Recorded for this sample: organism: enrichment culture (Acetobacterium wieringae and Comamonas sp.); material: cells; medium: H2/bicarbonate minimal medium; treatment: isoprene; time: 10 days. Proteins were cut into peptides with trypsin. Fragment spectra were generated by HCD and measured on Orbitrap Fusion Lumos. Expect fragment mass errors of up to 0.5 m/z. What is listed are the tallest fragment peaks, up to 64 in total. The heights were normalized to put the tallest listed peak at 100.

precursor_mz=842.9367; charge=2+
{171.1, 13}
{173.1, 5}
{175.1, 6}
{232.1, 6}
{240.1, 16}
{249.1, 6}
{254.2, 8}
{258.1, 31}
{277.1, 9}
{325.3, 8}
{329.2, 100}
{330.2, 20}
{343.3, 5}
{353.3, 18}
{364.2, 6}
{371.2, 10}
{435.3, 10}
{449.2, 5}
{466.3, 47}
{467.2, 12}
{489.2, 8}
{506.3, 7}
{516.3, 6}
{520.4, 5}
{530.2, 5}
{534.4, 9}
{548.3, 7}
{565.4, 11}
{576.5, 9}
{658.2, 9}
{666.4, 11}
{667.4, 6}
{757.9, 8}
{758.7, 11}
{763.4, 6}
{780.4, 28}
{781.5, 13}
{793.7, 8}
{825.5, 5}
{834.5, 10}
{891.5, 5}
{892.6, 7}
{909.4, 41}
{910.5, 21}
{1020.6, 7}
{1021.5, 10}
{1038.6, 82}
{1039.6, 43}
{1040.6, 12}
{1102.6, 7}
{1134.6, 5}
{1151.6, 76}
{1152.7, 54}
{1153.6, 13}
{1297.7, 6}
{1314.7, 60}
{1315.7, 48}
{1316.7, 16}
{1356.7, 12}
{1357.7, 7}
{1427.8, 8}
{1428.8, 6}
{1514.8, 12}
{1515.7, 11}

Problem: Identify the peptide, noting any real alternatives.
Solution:
1. VASLYLEENTVHPGR, high, 99%

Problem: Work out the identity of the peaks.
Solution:
b2: 171.1
y1: 175.1
y2: 232.1
b3-H2O: 240.1
b3: 258.1
y3: 329.2
a4: 343.3
b4-H2O: 353.3
b4: 371.2
y4-NH3: 449.2
y4: 466.3
y4 M+1: 467.2
a5: 506.3
b5-H2O: 516.3
b5: 534.4
y5-NH3: 548.3
y5: 565.4
y10^2+: 576.5
y11^2+: 658.2
y6: 666.4
y6 M+1: 667.4
y13^2+: 757.9
y7-NH3: 763.4
y7: 780.4
y7 M+1: 781.5
y14^2+: 793.7
y8-H2O: 891.5
y8-NH3: 892.6
y8: 909.4
y8 M+1: 910.5
y9-H2O: 1020.6
y9-NH3: 1021.5
y9: 1038.6
y9 M+1: 1039.6
b10-H2O: 1102.6
y10-NH3: 1134.6
y10: 1151.6
y10 M+1: 1152.7
y11-NH3: 1297.7
y11: 1314.7
y11 M+1: 1315.7
b12: 1356.7
b12 M+1: 1357.7
y12: 1427.8
y12 M+1: 1428.8
y13: 1514.8
y13 M+1: 1515.7

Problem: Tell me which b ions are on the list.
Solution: b2, b3, b4, b5 and b12.